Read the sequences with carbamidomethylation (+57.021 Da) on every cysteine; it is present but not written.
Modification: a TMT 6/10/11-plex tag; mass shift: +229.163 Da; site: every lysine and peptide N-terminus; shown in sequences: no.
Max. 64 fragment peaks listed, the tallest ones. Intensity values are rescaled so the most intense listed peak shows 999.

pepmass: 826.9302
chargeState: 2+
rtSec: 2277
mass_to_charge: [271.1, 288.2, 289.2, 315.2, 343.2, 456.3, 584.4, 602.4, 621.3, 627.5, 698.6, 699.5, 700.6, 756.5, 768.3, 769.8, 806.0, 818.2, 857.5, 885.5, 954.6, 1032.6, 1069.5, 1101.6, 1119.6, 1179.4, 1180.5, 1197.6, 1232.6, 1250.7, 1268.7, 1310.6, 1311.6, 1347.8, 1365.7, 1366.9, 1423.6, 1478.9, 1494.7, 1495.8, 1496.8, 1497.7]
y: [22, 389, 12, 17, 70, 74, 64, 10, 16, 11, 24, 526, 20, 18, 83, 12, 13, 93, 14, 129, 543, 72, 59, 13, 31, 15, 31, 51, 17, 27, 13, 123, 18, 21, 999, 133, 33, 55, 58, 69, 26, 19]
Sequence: LLQDGEFSMDLR
Estimated confidence: 99%
PTMs: only the fixed ones
Chemical formula: C69[13C]4H118N17[15N]O23S
Calculated mass: 1651.8442 Da
Intensity explained: 88%
Bond coverage: 11 of 11
Species: Homo sapiens
Cleavage: one end was not made by the enzyme
Order not shown by the fragments: none
Fragment assignments:
271.1,y2-17
288.2,y2
343.2,b1
456.3,b2
584.4,b3
621.3,y5
699.5,b4
700.6,b4+i
756.5,b5
768.3,y6
818.2,prec-18(2+)
885.5,b6
954.6,y8
1032.6,b7
1069.5,y9
1101.6,b8-18
1119.6,b8
1180.5,y10-17
1197.6,y10
1232.6,b9-18
1250.7,b9
1310.6,y11
1311.6,y11+i
1347.8,b10-18
1365.7,b10
1478.9,b11

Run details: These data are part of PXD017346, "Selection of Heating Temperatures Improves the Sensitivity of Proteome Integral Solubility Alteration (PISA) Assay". Sample organism: Homo sapiens. Lysates reduced (TCEP), alkylated (iodoacetamide), SP3 on-bead Lys-C/trypsin digestion, TMT labelling, pooling, high-pH reversed-phase fractionation into 24 fractions; LC-MS/MS with FAIMS on Orbitrap Fusion. The enzyme used for digestion was trypsin. Instrument used: Orbitrap Fusion. Fragmentation used: CID. Expect fragment mass errors of up to 0.5 m/z.